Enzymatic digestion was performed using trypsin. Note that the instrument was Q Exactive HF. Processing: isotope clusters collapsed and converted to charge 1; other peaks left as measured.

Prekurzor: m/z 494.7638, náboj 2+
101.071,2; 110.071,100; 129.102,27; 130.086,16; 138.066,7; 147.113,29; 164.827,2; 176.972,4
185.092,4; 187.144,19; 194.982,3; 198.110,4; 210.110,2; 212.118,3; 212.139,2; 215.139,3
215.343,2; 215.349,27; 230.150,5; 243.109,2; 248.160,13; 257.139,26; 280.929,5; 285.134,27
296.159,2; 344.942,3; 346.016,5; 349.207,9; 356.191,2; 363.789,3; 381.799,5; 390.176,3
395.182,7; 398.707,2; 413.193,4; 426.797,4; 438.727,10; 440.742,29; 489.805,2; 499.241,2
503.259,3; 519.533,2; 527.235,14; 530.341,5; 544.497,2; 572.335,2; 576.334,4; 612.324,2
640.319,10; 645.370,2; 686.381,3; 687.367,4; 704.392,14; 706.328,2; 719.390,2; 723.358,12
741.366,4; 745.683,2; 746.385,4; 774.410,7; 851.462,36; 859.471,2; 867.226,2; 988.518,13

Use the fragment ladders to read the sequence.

The neutral mass is 987.513 Da for the 2+ precursor at m/z 494.7638.

y-ion series, C-terminus onward, starting at 19.018 (water plus a proton):
y1 147.113: +128.095 = K
y2 248.160: +101.047 = T
y3 349.207: +101.047 = T
y5 576.334: +227.127 = possibly A + R, or L/I + N, or Q + V
y6 704.392: +128.058 = Q
y7 851.462: +147.070 = F
Mass difference, last y ion to MH+: 137.06 = H

From a start of one proton (1.007), the b ions read from the N-terminal end:
b2 285.134: +284.127 = possibly F + H
b3 413.193: +128.059 = Q
b4 527.235: +114.042 = N
b5 640.319: +113.084 = L/I
b6 741.366: +101.047 = T
From: last b ion; to: whole peptide (MH+ - H2O); difference: 229.14 = possibly K + T

The matching sequence is HFQNLTTK, which has a calculated mass of 987.514 Da. Telling L from I takes more than these masses.

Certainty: 0.99
Annotation: 110.071 [imm. H], 851.462 [y7], 147.113 [y1], 129.102 [y1-H2O], 285.134 [b2], 257.139 [a2], 187.144 [internal LT-CO], 130.086 [y1-NH3], 527.235 [b4], 704.392 [y6], 248.160 [y2], 988.518 [prec], 723.358 [b6-H2O], 640.319 [b5], 349.207 [y3], 395.182 [b3-H2O], 230.150 [y2-H2O], 413.193 [b3], 687.367 [y6-NH3], 741.366 [b6], 576.334 [y5], 215.139 [internal LT], 686.381 [y6-H2O], 503.259 [internal FQNL], 390.176 [internal FQN], 356.191 [internal QNL], 243.109 [internal QN], 499.241 [a4], 612.324 [a5], 101.071 [imm. Q]